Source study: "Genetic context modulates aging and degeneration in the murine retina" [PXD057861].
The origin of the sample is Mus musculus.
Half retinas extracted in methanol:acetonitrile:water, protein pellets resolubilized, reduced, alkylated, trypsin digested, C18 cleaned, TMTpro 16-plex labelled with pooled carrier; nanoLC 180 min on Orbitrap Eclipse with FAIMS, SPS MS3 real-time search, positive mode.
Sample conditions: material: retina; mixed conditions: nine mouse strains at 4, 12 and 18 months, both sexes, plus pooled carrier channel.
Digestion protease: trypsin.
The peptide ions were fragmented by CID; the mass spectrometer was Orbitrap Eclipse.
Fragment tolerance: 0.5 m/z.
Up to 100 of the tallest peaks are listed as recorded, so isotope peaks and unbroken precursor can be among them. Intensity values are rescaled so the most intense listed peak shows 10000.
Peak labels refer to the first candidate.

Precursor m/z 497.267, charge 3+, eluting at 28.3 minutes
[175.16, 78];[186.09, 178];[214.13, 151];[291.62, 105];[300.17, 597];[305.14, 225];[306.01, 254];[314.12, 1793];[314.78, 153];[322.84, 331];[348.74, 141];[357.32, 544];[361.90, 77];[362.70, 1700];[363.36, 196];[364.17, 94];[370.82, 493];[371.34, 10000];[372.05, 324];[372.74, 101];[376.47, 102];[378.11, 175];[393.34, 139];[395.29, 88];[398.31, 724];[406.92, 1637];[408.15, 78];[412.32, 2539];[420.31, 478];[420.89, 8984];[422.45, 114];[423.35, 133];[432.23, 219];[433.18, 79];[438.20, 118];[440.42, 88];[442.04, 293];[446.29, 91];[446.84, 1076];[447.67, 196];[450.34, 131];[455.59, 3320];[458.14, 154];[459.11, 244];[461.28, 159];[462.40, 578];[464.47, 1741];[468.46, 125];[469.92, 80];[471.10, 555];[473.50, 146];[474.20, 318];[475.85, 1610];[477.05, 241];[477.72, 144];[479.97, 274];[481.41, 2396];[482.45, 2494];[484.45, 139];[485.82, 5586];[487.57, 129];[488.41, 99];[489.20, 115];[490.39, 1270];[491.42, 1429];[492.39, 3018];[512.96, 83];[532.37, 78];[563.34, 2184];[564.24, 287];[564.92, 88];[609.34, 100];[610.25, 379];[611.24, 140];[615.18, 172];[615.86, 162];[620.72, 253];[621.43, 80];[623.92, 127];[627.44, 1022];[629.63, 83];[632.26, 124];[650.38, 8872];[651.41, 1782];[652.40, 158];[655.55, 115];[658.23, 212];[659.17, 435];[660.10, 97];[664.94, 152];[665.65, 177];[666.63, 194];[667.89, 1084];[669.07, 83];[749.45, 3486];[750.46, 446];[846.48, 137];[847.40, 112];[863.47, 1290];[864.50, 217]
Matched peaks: y4 (492.39); y5 (563.34); y6 (650.38); y7 (749.45); y8 (863.47); y8 2+ (432.23); b2 (490.39); b3 (627.44); b3 2+ (314.12); b4 2+ (371.34); b5 2+ (420.89); b6 2+ (464.47); y4-H2O (474.20); b6-H2O 2+ (455.59); a2 (462.40); y5 M+1 (564.24); y6 M+1 (651.41); y7 M+1 (750.46); y8 M+1 (864.50)
Top candidate: (tmtpro)-ANHNVSAPYGR - very strong
Modifications: a TMTpro tag on the N-terminus
Intensity explained: 59%
Bond coverage: 6 of 10
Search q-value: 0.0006
Measured neutral mass: 1488.779 Da